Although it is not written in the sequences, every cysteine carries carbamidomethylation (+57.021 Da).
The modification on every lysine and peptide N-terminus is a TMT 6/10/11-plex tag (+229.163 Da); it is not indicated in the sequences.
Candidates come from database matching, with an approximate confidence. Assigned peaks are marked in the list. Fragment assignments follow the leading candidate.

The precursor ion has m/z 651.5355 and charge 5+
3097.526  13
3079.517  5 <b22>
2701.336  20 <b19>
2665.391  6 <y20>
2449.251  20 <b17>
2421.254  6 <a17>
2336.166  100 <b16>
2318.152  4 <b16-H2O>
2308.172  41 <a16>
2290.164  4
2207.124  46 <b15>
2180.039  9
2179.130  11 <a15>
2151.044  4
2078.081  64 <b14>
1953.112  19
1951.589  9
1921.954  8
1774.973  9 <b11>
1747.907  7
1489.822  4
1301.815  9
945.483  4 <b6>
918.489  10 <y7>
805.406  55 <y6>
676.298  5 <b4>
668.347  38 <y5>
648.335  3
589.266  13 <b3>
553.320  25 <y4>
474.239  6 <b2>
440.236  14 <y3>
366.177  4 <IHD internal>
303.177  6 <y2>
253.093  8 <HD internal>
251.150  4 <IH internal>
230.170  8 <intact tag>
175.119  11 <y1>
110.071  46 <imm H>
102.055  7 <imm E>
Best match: EDDSIRPFKVETSDEEIHDLHQR
Match confidence: 99%
Alternatives: none close
PTMs: only the fixed ones | Calculated mass: 3252.6417 Da | Protein: Epoxide hydrolase 1 (EPHX1, P07099) | Protein positions: 44-66 | Species: Homo sapiens | Residues whose order the peaks leave open: E1-D2, I5-R6, P7-E11, T12-D14

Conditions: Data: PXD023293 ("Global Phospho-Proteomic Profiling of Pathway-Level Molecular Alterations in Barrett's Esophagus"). In terms of species, the sample is from Homo sapiens. The sample: material: esophageal biopsy; multiplexed: Barrett's esophagus, paired adjacent normal and non-Barrett's control biopsies. Proteins were proteolysed with trypsin. Acquired on Q Exactive HF-X. Where isotope peaks gave a fragment's charge, it was converted to its singly charged m/z.